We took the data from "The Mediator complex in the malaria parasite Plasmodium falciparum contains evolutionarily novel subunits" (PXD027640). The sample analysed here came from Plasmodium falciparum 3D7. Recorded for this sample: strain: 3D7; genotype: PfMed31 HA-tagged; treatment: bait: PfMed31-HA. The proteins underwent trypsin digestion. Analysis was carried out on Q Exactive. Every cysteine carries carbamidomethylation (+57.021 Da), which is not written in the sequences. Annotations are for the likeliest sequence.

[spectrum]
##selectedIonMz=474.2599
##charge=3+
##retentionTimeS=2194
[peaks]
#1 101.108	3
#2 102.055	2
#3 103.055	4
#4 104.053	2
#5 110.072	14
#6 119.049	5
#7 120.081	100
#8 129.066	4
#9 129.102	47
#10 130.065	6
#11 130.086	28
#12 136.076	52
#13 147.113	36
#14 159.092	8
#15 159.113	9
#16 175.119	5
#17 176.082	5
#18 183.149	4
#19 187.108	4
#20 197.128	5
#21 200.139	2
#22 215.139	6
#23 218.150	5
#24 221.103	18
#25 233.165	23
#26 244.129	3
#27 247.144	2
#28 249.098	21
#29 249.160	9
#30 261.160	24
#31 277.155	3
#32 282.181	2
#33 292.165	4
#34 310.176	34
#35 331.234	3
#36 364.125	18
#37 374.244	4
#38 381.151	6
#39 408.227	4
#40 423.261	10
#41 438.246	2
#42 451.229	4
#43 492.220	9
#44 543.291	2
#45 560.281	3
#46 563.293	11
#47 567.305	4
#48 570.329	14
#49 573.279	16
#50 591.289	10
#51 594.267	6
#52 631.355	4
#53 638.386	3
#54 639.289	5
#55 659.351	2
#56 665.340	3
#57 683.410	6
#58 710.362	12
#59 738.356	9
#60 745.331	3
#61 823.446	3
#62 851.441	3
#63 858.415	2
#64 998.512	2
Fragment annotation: 147.113: y1 | 310.176: y2 | 423.261: y3 | 570.329: y4 | 683.410: y5 | 249.098: b2 | 364.125: b3 | 492.220: b4 | 591.289: b5 | 738.356: b6 | 851.441: b7 | 998.512: b8 | 129.102: y1-H2O | 130.086: y1-NH3 | 292.165: y2-H2O | 277.155: y4-NH3++ | 573.279: b5-H2O | 221.103: a2 | 563.293: a5 | 710.362: a6 | 823.446: a7 | 233.165: internal FI-CO | 244.129: internal DK | 247.144: internal VF | 261.160: internal FI | 374.244: internal IFL | 408.227: internal FIF | 101.108: immonium K | 110.072: immonium H | 120.081: immonium F | 136.076: immonium Y
Hits:
1. [Gln->pyro-Glu]-QHDKVFIFLYK (prob. 99%)
Precursor error: +2.0 ppm
Intensity explained: 80%
Bond coverage: 9 of 10
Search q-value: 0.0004
Taxon: Plasmodium falciparum
Precursor neutral mass: 1419.758 Da
Order not shown by the fragments: Q1-H2